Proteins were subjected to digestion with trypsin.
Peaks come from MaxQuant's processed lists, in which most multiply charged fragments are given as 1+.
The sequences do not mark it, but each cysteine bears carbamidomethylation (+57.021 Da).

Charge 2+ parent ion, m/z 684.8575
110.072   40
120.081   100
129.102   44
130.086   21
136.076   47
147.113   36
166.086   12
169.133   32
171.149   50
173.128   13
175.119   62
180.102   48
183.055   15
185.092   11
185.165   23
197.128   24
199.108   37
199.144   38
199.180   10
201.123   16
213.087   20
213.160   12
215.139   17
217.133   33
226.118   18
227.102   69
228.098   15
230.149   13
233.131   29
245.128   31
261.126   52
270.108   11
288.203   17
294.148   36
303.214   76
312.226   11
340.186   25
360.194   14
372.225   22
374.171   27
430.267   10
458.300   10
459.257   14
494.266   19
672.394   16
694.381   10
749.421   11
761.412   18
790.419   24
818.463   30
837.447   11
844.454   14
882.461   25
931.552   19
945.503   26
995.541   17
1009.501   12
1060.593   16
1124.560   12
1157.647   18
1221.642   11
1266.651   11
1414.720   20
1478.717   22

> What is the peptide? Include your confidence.
FPELSTSLSIM[Oxidation]K - confident

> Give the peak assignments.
[(120.081, "F immonium"), (129.102, "y1-H2O"), (130.086, "y1-NH3"), (147.113, "y1"), (217.133, "a2"), (230.149, "y2-CH4SO"), (245.128, "b2"), (294.148, "y2"), (340.186, "int. PEL"), (374.171, "b3"), (430.267, "y4-CH4SO"), (494.266, "y4"), (694.381, "y6"), (818.463, "y8-CH4SO"), (882.461, "y8"), (931.552, "y9-CH4SO"), (995.541, "y9"), (1060.593, "y10-CH4SO"), (1157.647, "y11-CH4SO"), (1221.642, "y11")]

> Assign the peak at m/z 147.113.
The identity of the m/z 147.113 peak is y1: the last residue (K), charge 1+.

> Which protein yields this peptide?
Nitrilase and fragile histidine triad fusion protein NitFhit (LOC118280477, A0A9R0DJ56, Spodoptera frugiperda), residues 190 to 201; the same sequence is also encoded elsewhere (other genes: 1).

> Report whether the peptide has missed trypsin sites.
There are none.